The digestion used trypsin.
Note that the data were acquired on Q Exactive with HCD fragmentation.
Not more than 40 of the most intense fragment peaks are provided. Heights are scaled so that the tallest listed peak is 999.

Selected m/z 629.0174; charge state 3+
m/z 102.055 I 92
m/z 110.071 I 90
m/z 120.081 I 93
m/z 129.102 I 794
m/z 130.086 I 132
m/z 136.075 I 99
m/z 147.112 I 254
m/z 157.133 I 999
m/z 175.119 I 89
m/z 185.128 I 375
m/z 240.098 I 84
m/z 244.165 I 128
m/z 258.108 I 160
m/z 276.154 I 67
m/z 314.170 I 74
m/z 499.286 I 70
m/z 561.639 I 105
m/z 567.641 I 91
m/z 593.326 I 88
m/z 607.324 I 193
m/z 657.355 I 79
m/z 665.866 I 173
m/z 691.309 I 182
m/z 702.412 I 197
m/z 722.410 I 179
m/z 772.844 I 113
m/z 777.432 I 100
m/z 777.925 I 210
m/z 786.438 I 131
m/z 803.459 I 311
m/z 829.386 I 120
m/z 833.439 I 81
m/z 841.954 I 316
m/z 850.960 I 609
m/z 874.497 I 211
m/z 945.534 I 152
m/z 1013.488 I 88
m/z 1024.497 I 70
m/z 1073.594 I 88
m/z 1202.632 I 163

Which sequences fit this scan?
  AIEQLKEQAATGKQLEK (0.99)

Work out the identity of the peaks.
- imm E, 102.055
- y1-H2O, 129.102
- y1-NH3, 130.086
- y1, 147.112
- a2, 157.133
- b2, 185.128
- internal-EQ-H2O, 240.098
- internal-EQ, 258.108
- y2, 276.154
- b3, 314.170
- y4-H2O, 499.286
- y15^3+, 567.641
- y12-NH3^2+, 657.355
- y12^2+, 665.866
- y6, 702.412
- y13^2+, 722.410
- y14-H2O^2+, 777.432
- y14-NH3^2+, 777.925
- y14^2+, 786.438
- y7, 803.459
- y15-H2O^2+, 841.954
- y15^2+, 850.960
- y8, 874.497
- y9, 945.534
- y10, 1073.594
- y11, 1202.632